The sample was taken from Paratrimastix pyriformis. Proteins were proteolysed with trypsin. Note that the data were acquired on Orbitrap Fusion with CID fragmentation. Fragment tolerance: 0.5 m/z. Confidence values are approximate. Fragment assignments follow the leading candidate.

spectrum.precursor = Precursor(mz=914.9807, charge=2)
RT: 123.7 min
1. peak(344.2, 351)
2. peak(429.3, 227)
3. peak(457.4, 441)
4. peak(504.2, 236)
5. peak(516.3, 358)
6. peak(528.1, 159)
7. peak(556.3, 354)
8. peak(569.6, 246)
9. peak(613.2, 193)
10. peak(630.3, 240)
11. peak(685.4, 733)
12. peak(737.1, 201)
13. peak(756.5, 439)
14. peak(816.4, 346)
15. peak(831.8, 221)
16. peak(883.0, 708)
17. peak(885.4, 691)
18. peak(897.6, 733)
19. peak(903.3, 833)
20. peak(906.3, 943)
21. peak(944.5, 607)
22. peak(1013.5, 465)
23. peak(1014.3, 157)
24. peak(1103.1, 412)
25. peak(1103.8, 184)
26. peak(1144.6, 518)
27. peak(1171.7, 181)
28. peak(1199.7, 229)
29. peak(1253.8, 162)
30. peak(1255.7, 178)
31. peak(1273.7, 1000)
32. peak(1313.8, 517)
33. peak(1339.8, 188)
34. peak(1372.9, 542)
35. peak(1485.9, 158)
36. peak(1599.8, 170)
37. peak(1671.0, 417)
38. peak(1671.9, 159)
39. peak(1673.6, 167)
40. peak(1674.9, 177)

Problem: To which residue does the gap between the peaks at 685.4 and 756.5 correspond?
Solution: That is a gap of 71.1, so it matches alanine (A) (residue mass 71.0).

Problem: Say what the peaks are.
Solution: b1 (344.2) | a2 (429.3) | b2 (457.4) | y4 (516.3) | b3 (556.3) | y5 (630.3) | b4 (685.4) | b5 (756.5) | y6 (816.4) | b6 (885.4) | precursor-H2O²⁺ (906.3) | y7 (944.5) | b7 (1013.5) | b7 13C (1014.3) | y9 (1144.6) | a8 (1171.7) | b8 (1199.7) | y10-H2O (1255.7) | y10 (1273.7) | b9 (1313.8) | y11 (1372.9) | y12 (1485.9)

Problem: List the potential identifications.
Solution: (+229.16)-NLVEAEQWNPFPR
Assignment confidence: firm